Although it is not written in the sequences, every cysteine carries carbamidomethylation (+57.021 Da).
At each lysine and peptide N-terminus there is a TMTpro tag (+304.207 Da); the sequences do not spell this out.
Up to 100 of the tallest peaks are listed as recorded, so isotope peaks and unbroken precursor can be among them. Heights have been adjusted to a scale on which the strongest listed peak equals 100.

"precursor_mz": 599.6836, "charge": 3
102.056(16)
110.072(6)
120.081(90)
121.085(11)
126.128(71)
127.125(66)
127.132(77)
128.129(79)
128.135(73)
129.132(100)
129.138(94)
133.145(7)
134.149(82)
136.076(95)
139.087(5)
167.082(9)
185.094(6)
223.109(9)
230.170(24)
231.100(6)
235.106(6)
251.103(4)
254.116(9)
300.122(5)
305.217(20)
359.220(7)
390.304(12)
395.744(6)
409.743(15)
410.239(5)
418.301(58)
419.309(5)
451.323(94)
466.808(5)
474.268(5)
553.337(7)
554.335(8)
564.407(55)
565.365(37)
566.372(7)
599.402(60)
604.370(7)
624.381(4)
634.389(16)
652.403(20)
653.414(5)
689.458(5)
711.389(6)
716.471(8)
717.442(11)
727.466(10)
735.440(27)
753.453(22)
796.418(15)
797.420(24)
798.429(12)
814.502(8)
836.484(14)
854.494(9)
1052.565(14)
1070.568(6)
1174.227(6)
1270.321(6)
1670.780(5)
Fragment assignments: 451.323 [y(1)]; 564.407 [y(2)]; 727.466 [y(3)]; 814.502 [y(4)]; 418.301 [b(1)]; 565.365 [b(2)]; 652.403 [b(3)]; 753.453 [b(4)]; 854.494 [b(5)]; 1070.568 [b(7)]; 634.389 [b(3)-H2O]; 735.440 [b(4)-H2O]; 836.484 [b(5)-H2O]; 1052.565 [b(7)-H2O]; 390.304 [a(1)]; 223.109 [SY-CO internal]; 231.100 [TE internal]; 251.103 [SY internal]; 102.056 [imm E]; 120.081 [imm F]; 136.076 [imm Y]; 305.217 [whole tag]; 126.128 [reporter]; 127.125 [reporter]; 127.132 [reporter]; 128.129 [reporter]; 128.135 [reporter]; 129.132 [reporter]; 129.138 [reporter]; 133.145 [reporter]; 134.149 [reporter]; 121.085 [imm F isotope]; 566.372 [b(2) isotope]
Ranked matches:
  IFSTTESYLK	very high
Formula: C71[13C]14H135N13[15N]4O24
Theoretical neutral mass: 1796.0217 Da
Error: +4.0 ppm
Backbone bonds with an ion: 9 of 9
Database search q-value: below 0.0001

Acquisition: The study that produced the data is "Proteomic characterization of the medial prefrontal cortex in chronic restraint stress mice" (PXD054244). Sample species: Mus musculus. Experimental condition: material: medial prefrontal cortex. Protein digestion was performed with trypsin. Which instrument? Orbitrap Fusion Lumos.